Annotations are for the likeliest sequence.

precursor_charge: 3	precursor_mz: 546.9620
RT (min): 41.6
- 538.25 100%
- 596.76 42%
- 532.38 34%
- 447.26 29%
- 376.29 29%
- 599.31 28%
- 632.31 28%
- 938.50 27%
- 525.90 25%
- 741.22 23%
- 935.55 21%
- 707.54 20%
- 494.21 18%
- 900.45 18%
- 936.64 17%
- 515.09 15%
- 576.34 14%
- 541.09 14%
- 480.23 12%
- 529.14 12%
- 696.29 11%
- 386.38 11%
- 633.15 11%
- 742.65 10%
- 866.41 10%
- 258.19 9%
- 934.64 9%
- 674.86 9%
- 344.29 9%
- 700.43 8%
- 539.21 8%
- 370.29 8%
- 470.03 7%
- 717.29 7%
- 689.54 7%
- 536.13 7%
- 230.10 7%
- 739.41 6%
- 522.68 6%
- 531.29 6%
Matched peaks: {"b8 2+": 596.76, "b7 2+": 532.38, "y2": 447.26, "y1": 376.29, "b9 2+": 632.31, "b6": 900.45, "y3": 576.34, "prec-H2O 3+": 541.09, "b5 2+": 386.38, "b4": 700.43, "y4 2+": 370.29, "y4": 739.41}
Matches:
* [TMT6plex]-DQVQAEYEAK[TMT6plex], high, 99%
Chemical formula: C66[13C]8H117N15[15N]2O24
Calculated mass: 1637.8666 Da
Precursor mass error: -1.5 ppm
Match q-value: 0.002
Organism: Homo sapiens
Neutral mass: 1637.864 Da
Residues the ladder does not order: D1-Q4

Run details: The sample analysed here came from Homo sapiens. Protein digestion was performed with trypsin. Tandem mass spectra were obtained on Orbitrap Fusion Lumos by means of CID fragmentation. MS2 resolution: low (0.5 m/z tolerance).